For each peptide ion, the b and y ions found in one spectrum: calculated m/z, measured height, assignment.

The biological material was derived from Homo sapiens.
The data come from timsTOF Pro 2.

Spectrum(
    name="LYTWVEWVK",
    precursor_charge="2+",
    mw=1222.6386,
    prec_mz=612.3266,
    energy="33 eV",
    peak_list=[(246.181, 33, "y2"), (277.155, 88, "b2"), (378.202, 33, "b3"), (432.261, 75, "y3"), (561.303, 52, "y4"), (660.372, 100, "y5"), (792.393, 9, "b6"), (846.451, 73, "y6"), (947.499, 77, "y7"), (1110.562, 22, "y8")]
)

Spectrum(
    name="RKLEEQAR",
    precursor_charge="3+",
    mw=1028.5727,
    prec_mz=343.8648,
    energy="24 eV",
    peak_list=[(246.156, 45, "y2"), (285.203, 52, "b2"), (374.215, 90, "y3"), (398.287, 45, "b3"), (503.257, 69, "y4"), (527.330, 38, "b4"), (632.300, 38, "y5"), (656.373, 100, "b5")]
)

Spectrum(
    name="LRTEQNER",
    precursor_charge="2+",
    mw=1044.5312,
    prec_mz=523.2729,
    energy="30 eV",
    peak_list=[(270.192, 100, "b2"), (500.283, 32, "b4"), (546.263, 67, "y4"), (742.384, 13, "b6"), (776.353, 71, "y6"), (871.427, 33, "b7")]
)